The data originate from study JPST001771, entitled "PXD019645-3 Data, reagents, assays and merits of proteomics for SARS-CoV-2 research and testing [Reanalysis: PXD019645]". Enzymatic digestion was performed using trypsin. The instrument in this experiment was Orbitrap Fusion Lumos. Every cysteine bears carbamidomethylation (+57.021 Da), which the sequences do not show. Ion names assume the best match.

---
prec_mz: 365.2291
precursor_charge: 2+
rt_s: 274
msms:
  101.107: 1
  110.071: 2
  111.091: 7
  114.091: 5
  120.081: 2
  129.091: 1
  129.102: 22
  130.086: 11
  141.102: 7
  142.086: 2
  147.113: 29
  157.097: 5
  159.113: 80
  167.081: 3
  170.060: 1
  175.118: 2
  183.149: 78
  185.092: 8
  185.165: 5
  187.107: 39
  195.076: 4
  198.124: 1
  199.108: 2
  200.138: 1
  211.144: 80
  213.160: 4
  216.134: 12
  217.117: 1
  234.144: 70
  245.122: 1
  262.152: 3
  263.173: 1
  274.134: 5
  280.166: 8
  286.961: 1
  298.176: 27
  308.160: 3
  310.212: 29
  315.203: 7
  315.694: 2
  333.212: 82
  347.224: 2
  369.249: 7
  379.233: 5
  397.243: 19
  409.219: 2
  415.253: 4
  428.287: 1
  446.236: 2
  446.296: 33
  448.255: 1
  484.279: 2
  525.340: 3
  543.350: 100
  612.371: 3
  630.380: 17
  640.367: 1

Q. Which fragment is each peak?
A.
543.350,y5+
333.212,y3+
211.144,internal-PI
159.113,a2+
183.149,internal-PI-CO
234.144,y2+
187.107,b2+
446.296,y4+
310.212,internal-PIV
147.113,y1+
298.176,internal-SPI
129.102,y1-H2O+
397.243,b4+
630.380,y6+
216.134,y2-H2O+
130.086,y1-NH3+
280.166,internal-SPI-H2O
185.092,internal-SP
369.249,a4+
315.203,y3-H2O+
157.097,internal-SP-CO
185.165,internal-IV-CO
379.233,b4-H2O+
213.160,internal-IV
612.371,y6-H2O+
167.081,internal-SP-H2O
525.340,y5-H2O+
315.694,y6++
101.107,immonium K
217.117,y2-NH3+
263.173,y5-H2O++
428.287,y4-H2O+

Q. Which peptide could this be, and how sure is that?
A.
#1 VSPIVSK | 99%

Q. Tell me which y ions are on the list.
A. y1, y2, y3, y4, y5 and y6.

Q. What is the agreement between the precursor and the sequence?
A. Calculated m/z: 365.2289; error: +0.6 ppm.